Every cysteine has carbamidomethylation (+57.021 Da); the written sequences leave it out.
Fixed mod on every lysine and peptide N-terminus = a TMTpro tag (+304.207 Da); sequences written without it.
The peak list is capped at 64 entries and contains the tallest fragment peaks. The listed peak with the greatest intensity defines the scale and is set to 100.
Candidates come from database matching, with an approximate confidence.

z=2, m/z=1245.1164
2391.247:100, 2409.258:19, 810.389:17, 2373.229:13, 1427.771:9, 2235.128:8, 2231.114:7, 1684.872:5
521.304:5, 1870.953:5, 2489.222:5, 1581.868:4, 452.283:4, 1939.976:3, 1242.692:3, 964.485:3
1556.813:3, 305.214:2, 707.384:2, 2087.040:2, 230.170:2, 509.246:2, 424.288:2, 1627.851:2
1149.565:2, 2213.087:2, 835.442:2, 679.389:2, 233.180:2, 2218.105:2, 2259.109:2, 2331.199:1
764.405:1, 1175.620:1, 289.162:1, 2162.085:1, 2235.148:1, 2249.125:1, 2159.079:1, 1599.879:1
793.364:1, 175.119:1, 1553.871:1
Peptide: FS(ph)WGAEGQKPGFGYGGR (0.99)
Mods: phosphorylation on S2
Molecular formula: C99[13C]14H164N25[15N]4O32P
Calculated mass: 2488.2186 Da
Error: -0.1 ppm
Share of listed intensity explained: 33%
Bonds covered: 11 of 16
Protein: Myelin basic protein (Mbp, P02688)
Position in protein: 138-154
Neutral mass: 2488.218 Da
Stretches of unproven order: G7-Q8, P10-F12, G13-Y14
Ion assignments:
2391.247:100 <none>, 2409.258:19 <none>, 810.389:17 <y8>, 2373.229:13 <none>, 1427.771:9 <y11>, 2235.128:8 <none>, 2231.114:7 <none>, 1684.872:5 <y14>
521.304:5 <b2-H3PO4>, 1870.953:5 <y15>, 2489.222:5 <precursor>, 1581.868:4 <b9-H3PO4>, 452.283:4 <b1>, 1939.976:3 <y16-H3PO4>, 1242.692:3 <y9>, 964.485:3 <b6-H3PO4>
1556.813:3 <y12>, 305.214:2 <intact tag>, 707.384:2 <b3-H3PO4>, 2087.040:2 <none>, 230.170:2 <none>, 509.246:2 <y5>, 424.288:2 <a1>, 1627.851:2 <y13>
1149.565:2 <b8-H3PO4>, 2213.087:2 <none>, 835.442:2 <b5-H3PO4>, 679.389:2 <none>, 233.180:2 <none>, 2218.105:2 <none>, 2259.109:2 <none>, 2331.199:1 <none>
764.405:1 <b4-H3PO4>, 1175.620:1 <none>, 289.162:1 <y3>, 2162.085:1 <none>, 2235.148:1 <none>, 2249.125:1 <none>, 2159.079:1 <none>, 1599.879:1 <none>
793.364:1 <y8-NH3>, 175.119:1 <y1>, 1553.871:1 <none>

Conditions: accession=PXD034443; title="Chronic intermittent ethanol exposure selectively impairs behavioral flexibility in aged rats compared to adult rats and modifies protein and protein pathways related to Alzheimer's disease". Organism of origin: Rattus norvegicus. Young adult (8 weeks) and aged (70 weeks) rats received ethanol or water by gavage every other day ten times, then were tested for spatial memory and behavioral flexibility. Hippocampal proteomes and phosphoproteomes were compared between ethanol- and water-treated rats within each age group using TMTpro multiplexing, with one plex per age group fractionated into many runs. Cleavage enzyme: trypsin. The experiment used Q Exactive HF as its mass spectrometer.